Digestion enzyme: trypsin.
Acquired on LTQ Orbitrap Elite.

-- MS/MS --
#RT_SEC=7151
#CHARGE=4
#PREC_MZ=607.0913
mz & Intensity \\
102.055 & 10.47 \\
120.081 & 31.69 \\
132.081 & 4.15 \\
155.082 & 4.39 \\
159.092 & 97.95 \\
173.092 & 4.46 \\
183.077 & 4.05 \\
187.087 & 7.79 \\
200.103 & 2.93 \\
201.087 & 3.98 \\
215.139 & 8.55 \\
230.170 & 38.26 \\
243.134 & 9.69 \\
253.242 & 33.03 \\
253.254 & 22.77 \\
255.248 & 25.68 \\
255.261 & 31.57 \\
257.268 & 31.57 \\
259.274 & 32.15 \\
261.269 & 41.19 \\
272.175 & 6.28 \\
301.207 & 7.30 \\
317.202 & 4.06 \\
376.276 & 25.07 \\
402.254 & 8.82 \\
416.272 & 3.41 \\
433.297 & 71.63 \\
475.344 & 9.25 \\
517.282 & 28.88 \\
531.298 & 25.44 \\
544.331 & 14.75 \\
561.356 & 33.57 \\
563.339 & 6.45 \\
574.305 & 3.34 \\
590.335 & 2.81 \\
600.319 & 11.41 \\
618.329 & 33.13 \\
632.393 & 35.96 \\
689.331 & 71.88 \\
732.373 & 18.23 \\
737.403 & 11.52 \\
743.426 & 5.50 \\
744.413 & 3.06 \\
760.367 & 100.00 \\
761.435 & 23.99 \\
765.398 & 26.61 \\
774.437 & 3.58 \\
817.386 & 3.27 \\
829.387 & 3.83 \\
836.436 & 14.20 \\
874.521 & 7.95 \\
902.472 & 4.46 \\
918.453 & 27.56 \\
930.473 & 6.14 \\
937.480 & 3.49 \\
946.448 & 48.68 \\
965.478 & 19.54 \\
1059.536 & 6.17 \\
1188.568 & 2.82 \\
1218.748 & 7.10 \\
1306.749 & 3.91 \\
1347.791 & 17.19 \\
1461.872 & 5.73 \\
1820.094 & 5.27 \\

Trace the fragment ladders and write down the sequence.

Given a precursor m/z of 607.0913 and a charge of 4+, the neutral mass equals 2424.336 Da.

y series, C-terminal residue first, counted from water plus a proton (19.018):
y1 376.276: +357.258 = K(+229.16)
y2 475.344: +99.068 = V
y? 1218.748: +743.404 = an open gap
y? 1347.791: +129.043 = E
From the final y ion to the full peptide (MH+): 1077.55 = an open gap

Take a proton (1.007) as the start and read the b series from the N-terminus:
b1 317.202: +316.195 = S with the terminal +229.16
b2 416.272: +99.070 = V
b3 531.298: +115.026 = D
b4 618.329: +87.031 = S
b5 765.398: +147.069 = F
b6 836.436: +71.038 = A
b7 965.478: +129.042 = E

From b 965.478, y 1347.791 and the neutral mass: 113.08 = L/I

So far the sequence reads (+229.16)-SVDSFAELE(743.404 Da)VK(+229.16), with masses in place of the unread parts. Each L may be isoleucine.

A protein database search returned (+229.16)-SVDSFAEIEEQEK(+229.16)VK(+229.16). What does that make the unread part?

EQEK(+229.16) weighs 743.402, for the gap of 743.404.
Calculated mass 2424.336 Da; observed 2424.336 Da.

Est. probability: 99%
Peak assignments: 102.055 -> imm. E, 120.081 -> imm. F, 230.170 -> cleaved tag, 317.202 -> b1, 376.276 -> y1, 416.272 -> b2, 475.344 -> y2, 531.298 -> b3, 590.335 -> a4, 600.319 -> b4-H2O, 618.329 -> b4, 737.403 -> a5, 765.398 -> b5, 836.436 -> b6, 937.480 -> a7, 965.478 -> b7, 1218.748 -> y6, 1347.791 -> y7